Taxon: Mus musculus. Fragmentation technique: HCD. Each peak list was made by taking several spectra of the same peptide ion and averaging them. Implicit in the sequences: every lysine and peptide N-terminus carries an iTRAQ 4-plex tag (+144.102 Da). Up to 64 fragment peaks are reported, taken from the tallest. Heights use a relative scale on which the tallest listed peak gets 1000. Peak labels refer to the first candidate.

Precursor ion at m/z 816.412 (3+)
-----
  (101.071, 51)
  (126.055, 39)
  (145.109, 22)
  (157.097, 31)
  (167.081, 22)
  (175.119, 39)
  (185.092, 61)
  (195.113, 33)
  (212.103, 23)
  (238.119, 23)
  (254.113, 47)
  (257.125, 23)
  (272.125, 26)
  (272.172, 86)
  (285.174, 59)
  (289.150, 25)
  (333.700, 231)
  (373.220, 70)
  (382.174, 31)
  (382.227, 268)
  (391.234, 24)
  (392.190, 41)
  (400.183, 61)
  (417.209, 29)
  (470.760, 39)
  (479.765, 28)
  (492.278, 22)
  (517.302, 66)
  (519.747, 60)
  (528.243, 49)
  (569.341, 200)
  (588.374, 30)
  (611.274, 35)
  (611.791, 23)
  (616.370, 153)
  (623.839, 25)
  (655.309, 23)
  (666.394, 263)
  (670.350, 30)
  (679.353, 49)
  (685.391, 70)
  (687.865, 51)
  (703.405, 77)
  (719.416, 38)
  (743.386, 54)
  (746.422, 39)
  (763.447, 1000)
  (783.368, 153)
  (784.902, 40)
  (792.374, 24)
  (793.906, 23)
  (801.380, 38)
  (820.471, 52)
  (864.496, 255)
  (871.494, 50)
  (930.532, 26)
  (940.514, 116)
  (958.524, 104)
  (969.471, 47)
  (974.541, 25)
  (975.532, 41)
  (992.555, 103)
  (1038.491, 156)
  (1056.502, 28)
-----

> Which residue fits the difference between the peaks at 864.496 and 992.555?
The separation is 128.059, consistent with glutamine (Q) at residue mass 128.059.

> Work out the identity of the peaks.
y7 = 763.447; y7^2 = 382.227; y6 = 666.394; y8 = 864.496; y6^2 = 333.700; y5 = 569.341; b8-H2O = 1038.491; b5-H2O = 783.368; b4-H3PO4 = 616.370; b8-H3PO4 = 958.524; y9 = 992.555; y2 = 272.172; b5-H3PO4 = 703.405; y3 = 373.220; b3-H3PO4 = 517.302; internal PSSQ = 400.183; internal SP = 185.092; b8-H2O^2 = 519.747; y5^2 = 285.174; b13-H3PO4^2 = 743.386; imm(Q) = 101.071; b7-H3PO4 = 871.494; b12-H3PO4^2 = 679.353; internal PSSQQ = 528.243; b7 = 969.471; internal SPS-H2O = 254.113; y9-NH3 = 975.532; b5-H2O^2 = 392.190; y1 = 175.119; y7-NH3 = 746.422; b5 = 801.380; internal PP = 195.113; internal SP-CO = 157.097; b8-H3PO4^2 = 479.765; b8 = 1056.502; internal SPS = 272.125; y9-H2O = 974.541; b13^2 = 792.374; internal PPPV = 391.234; internal QQ = 257.125; b10-H2O^2 = 611.791; b14-H3PO4^2 = 793.906; b11-H2O^2 = 655.309; internal PPPVT = 492.278; whole tag = 145.109; internal SP-H2O = 167.081

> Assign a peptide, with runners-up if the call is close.
1) RFS(ph)VSPASPSSQQTPPPVTPR (confidence 0.85)
2) RFSVS(ph)PASPSSQQTPPPVTPR (confidence 0.15)

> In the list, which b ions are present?
b5, b7, b8 and b13.